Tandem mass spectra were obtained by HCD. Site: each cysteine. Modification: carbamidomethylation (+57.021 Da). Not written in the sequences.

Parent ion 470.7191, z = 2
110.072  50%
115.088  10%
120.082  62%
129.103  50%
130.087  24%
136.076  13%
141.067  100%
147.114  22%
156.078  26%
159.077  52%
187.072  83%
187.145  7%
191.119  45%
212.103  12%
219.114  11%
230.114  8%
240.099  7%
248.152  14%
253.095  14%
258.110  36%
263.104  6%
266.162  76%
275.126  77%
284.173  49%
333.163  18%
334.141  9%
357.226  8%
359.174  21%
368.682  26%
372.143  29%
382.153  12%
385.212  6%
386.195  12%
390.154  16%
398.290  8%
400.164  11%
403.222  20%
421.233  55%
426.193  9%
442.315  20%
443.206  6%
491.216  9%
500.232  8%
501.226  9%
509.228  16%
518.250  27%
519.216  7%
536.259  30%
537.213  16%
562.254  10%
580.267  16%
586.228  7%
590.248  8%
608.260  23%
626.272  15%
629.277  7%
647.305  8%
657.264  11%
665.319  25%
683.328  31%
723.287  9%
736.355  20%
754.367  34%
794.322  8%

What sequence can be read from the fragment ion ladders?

Precursor m/z 470.7191 at 2+ works out to 939.424 Da neutral mass.

y series, C-terminal end first, starting from the mass of water plus a proton (19.018):
y1 147.114: +128.096 = K
y2 284.173: +137.059 = H
y3 421.233: +137.060 = H
y4 536.259: +115.026 = D
y5 683.328: +147.069 = F
y6 754.367: +71.039 = A
Remainder from the last y ion to MH+: 186.06 = a gap (could be W, or A + D, or E + G, in either order)

Reading the b ions from the N-terminus, with a proton (1.007) as the start:
b 187.072: +186.065 = a gap (could be W, or A + D, or E + G, in either order)
b 258.110: +71.038 = A
b 657.264: +399.154 = a gap (residues unknown)
b 794.322: +137.058 = H
Remaining mass between the last b ion and MH+ - H2O: 128.10 = K

What the steps support is <gap 186.065>AFDHHK; they leave the rest open.

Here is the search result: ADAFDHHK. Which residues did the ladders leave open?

- AD: calculated 186.064, observed 186.065
Its calculated mass is 939.420 Da, and the precursor gives 939.424.

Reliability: 0.99
What each peak is: b(2) (187.072), internal-HH (275.126), y(2)-H2O (266.162), F immonium (120.082), y(3) (421.233), a(2) (159.077), H immonium (110.072), y(1)-H2O (129.103), y(2) (284.173), internal-AF-CO (191.119), b(3) (258.110), y(6) (754.367), y(5) (683.328), y(4) (536.259), y(4)-H2O (518.250), y(6)-H2O^2+ (368.682), y(5)-H2O (665.319), y(1)-NH3 (130.087), y(1) (147.114), y(3)-H2O (403.222), y(6)-H2O (736.355), y(5)-H2O^2+ (333.163), internal-DHH (390.154), internal-DH (253.095), internal-FDH (400.164), internal-AF (219.114), b(6) (657.264), internal-DAF (334.141), y(7)-H2O^2+ (426.193), b(7) (794.322), a(3) (230.114), b(3)-H2O (240.099), internal-FD (263.104)